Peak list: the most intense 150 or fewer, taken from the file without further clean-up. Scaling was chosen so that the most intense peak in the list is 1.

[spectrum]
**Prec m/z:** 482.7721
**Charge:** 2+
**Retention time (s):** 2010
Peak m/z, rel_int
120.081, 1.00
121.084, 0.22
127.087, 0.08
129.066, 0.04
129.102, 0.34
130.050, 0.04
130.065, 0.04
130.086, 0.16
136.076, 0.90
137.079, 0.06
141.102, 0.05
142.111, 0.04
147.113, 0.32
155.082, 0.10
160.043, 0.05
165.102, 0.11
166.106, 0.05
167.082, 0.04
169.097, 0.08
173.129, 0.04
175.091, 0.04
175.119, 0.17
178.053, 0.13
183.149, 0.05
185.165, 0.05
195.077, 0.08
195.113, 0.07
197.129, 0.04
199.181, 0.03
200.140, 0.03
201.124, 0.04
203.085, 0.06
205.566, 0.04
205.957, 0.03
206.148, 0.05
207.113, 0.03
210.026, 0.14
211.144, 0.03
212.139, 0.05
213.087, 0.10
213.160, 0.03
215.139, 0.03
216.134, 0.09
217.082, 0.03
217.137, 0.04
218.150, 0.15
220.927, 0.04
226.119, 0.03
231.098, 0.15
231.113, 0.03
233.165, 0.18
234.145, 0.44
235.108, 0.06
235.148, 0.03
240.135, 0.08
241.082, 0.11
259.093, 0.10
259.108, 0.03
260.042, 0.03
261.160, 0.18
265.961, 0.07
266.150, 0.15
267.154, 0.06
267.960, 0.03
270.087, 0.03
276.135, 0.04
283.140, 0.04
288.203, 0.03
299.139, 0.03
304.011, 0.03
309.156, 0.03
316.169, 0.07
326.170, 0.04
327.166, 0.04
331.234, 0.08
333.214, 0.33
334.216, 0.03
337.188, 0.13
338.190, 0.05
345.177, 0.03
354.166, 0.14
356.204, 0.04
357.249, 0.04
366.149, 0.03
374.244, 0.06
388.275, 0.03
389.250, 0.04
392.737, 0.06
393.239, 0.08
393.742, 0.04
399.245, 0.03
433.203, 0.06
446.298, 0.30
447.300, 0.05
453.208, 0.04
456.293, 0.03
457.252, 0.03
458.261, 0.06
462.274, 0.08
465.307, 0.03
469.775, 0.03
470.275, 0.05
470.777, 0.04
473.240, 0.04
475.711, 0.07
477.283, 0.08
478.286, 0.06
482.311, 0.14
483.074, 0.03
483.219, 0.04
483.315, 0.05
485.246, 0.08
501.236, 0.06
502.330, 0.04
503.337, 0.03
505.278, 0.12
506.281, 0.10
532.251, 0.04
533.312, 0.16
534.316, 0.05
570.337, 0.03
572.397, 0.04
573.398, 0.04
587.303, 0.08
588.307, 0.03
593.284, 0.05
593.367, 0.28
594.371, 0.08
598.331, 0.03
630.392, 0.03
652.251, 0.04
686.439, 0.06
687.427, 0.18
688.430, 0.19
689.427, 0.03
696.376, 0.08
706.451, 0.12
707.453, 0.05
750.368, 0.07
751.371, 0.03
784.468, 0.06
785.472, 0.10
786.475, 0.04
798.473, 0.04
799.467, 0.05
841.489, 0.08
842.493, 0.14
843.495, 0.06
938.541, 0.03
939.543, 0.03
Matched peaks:
- y1, 147.113
- y2, 234.145
- y3, 333.214
- y4, 446.298
- y5, 593.367
- y6, 706.451
- b2, 259.093
- y1-H2O, 129.102
- y1-NH3, 130.086
- y2-H2O, 216.134
- y4-NH3(2+), 215.139
- b2-H2O, 241.082
- b3-H2O, 354.166
- b4-H2O, 501.236
- a2, 231.098
- int(LFI), 374.244
- immonium F, 120.081
- immonium F isotope, 121.084
- y2 isotope, 235.148
- y3 isotope, 334.216
- y4 isotope, 447.300
- y5 isotope, 594.371
- y6 isotope, 707.453
Matches:
1. EELFIVSK: 0.99
Molecular formula: C45H73N9O14
Precursor error: +2.0 ppm
Matched intensity: 35%
Backbone bonds with an ion: 6 of 7
Protein match: Aldo-keto reductase family 1 member B1 (AKR1B1, P15121)
Organism: Homo sapiens
Likely co-fragmented peptide: KSEIEYYAMLAK (3+, m/z 482.58): y2 218.150, y3 331.234, b3 345.177, b4 458.261, y4 462.274, y5 533.312, b5 587.303, y6 696.376, b6 750.368

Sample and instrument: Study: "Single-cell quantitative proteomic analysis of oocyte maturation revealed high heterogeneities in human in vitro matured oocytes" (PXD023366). The sample was prepared from Homo sapiens. Recorded for this sample: material: oocyte (single cell); time: germinal vesicle stage; treatment: none (immature). Digested with trypsin. Spectra from Q Exactive HF, fragmentation method HCD.